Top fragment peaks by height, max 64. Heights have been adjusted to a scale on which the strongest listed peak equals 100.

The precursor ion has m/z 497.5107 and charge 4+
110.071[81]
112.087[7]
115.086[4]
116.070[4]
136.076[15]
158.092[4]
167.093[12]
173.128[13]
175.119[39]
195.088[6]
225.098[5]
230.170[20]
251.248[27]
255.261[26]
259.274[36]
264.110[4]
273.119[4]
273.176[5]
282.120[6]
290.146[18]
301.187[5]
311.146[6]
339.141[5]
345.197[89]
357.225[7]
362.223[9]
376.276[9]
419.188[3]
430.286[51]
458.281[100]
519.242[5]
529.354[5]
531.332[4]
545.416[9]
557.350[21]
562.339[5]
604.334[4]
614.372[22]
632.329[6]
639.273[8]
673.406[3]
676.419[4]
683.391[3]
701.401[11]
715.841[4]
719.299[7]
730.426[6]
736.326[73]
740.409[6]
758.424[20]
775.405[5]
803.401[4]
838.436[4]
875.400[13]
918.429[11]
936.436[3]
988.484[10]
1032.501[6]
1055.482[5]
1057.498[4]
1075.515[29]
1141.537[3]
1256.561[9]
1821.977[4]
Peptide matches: {"[+229.1629]-DIVGSGHSIRPGYEDR": "99%"}
Modified residues: a TMT 6/10/11-plex tag on the N-terminus
Formula: C82[13C]4H136N25[15N]O28
Intensity explained: 75%
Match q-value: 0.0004
Protein match: non-specific serine/threonine protein kinase (MGAL_10B089353, A0A8B6EE61)
Position in protein: 52-67
Precursor neutral mass: 1986.014 Da
Residues the ladder does not order: H7-R10, G12-Y13
Assignments: 110.071 immonium H; 112.087 immonium R-NH3; 136.076 immonium Y; 158.092 y1-NH3+; 167.093 int. GH-CO; 175.119 y1+; 195.088 int. GH; 225.098 int. HS; 230.170 cleaved tag; 264.110 int. SGH-H2O; 273.119 y2-NH3+; 282.120 int. SGH; 290.146 y2+; 339.141 int. GSGH; 345.197 b1+; 357.225 int. SIR; 419.188 y3+; 430.286 a2+; 458.281 b2+; 529.354 a3+; 557.350 b3+; 614.372 b4+; 639.273 y5+; 673.406 a5+; 683.391 b5-H2O+; 701.401 b5+; 715.841 y13++; 719.299 y6-NH3+; 730.426 a6+; 736.326 y6+; 740.409 b6-H2O+; 758.424 b6+; 875.400 y7-NH3+; 988.484 y8-NH3+; 1075.515 y9-NH3+

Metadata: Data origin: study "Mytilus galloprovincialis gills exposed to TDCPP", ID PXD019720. The sample is from Mytilus galloprovincialis. Sample details: run type: fraction series; material: gills; mixed conditions: control, solvent control (acetone) and TDCPP 10 µg/L at 7 and 28 days; extract: high pH reversed-phase peptide fraction; fraction: fraction 3. The enzyme used for digestion was trypsin. Acquired on LTQ Orbitrap Elite.